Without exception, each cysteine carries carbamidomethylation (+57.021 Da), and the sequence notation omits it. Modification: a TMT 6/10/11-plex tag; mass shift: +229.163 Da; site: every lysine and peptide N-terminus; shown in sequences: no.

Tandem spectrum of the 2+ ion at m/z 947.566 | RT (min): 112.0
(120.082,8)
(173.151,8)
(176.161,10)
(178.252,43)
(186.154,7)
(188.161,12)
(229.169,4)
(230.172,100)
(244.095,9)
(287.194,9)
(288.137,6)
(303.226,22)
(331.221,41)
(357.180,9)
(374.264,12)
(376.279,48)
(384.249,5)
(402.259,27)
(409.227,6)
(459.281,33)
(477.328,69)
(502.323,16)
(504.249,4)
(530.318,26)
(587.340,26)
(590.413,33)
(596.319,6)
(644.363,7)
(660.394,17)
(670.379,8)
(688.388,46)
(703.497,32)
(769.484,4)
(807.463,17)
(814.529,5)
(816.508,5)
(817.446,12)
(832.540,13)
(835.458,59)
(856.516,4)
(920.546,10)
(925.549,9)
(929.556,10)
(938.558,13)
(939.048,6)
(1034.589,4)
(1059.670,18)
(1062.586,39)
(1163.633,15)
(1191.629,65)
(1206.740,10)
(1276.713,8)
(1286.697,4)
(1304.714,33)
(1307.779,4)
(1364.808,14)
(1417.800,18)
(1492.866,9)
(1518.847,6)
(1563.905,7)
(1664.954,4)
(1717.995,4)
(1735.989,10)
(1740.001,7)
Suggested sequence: TAGAGTFLNELITK, probability 99%
PTMs: only the fixed ones | Monoisotopic mass: 1893.0977 Da | Share of listed intensity explained: 85% | Protein: Periplasmic binding protein (Dhaf_3249, B8G1L5) | Protein's organism: Desulfitobacterium hafniense | Measured neutral mass: 1893.117 Da | Cleavage: one end was not made by the enzyme | Stretches of unproven order: L8-N9
Fragment annotation: y1 = 376.279; y2 = 477.328; y3 = 590.413; y4 = 703.497; y5 = 832.540; y7 = 1059.670; y8 = 1206.740; y9 = 1307.779; y10 = 1364.808; y12 = 1492.866; y13 = 1563.905; b1 = 331.221; b2 = 402.259; b3 = 459.281; b4 = 530.318; b5 = 587.340; b6 = 688.388; b7 = 835.458; b9 = 1062.586; b10 = 1191.629; b11 = 1304.714; b12 = 1417.800; b13 = 1518.847; y5-18 = 814.529; y6-17 = 929.556; b2-18 = 384.249; b6-18 = 670.379; b7-18 = 817.446; b11-18 = 1286.697; a1 = 303.226; a2 = 374.264; a4 = 502.323; a6 = 660.394; a7 = 807.463; a9 = 1034.589; a10 = 1163.633; a11 = 1276.713; p-18(2+) = 938.558; p-17(2+) = 939.048; internal-NE = 244.095; internal-LNE = 357.180; internal-FLNE = 504.249; imm(F) = 120.082; intact tag = 230.172

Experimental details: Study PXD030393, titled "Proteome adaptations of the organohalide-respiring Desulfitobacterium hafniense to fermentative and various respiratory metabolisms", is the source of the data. The material is from Desulfitobacterium hafniense DCB-2. Sample details: strain: DCB-2; material: cells; extract: OFF-Gel peptide fraction; fraction: 07. Enzyme: trypsin. These are HCD spectra acquired on Orbitrap Fusion Lumos.